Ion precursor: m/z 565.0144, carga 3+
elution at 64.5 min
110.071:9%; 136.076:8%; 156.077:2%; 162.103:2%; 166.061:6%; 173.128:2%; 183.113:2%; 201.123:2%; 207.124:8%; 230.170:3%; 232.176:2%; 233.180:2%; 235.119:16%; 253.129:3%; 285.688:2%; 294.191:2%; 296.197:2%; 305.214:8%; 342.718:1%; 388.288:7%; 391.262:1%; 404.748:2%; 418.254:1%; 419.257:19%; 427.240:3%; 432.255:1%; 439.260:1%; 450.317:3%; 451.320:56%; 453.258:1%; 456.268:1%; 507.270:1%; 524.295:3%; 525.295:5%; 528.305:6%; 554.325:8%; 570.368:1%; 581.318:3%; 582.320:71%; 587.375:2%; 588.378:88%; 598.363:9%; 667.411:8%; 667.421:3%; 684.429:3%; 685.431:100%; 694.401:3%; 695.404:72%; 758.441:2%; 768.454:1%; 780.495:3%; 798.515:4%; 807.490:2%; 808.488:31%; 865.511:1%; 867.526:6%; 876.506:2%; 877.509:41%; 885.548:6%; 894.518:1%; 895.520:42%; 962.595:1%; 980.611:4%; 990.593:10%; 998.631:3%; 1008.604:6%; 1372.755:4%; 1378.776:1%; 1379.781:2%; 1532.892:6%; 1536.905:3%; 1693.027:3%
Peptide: (tmtpro)-NYLLSLPHK(tmtpro)
Probability: 99%
Alternative assignments: n/a
Modified residues: a TMTpro tag on the N-terminus and a TMTpro tag on K9 | Monoisotopic mass: 1692.0220 Da | Source protein: Mitogen-activated protein kinase 1 (Mapk1, P63086) | Residues: 260-268 | Organism: Rattus norvegicus | Precursor neutral mass: 1692.021 Da
Fragment annotation: 110.071 imm H, 136.076 imm Y, 173.128 int(LS-CO), 183.113 int(LS-H2O), 201.123 int(LS), 207.124 int(PH-CO), 235.119 int(PH), 305.214 tag ion, 391.262 a1, 419.257 b1, 451.320 y1, 554.325 a2, 570.368 y2-H2O, 582.320 b2, 588.378 y2, 667.411 a3, 667.421 y3-H2O, 685.431 y3, 695.404 b3, 780.495 a4, 798.515 y4, 808.488 b4, 867.526 a5, 877.509 b5-H2O, 885.548 y5, 895.520 b5, 980.611 a6, 990.593 b6-H2O, 998.631 y6, 1008.604 b6, 1693.027 p

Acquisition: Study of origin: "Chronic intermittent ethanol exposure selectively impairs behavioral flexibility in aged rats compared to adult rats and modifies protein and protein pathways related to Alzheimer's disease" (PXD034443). Sample species: Rattus norvegicus. Sample details: material: hippocampus; time: aged (70 weeks old at start); tmt mix: ethanol gavage and water gavage rats; fraction: 20. The enzyme used for digestion was trypsin. Instrument | Q Exactive HF.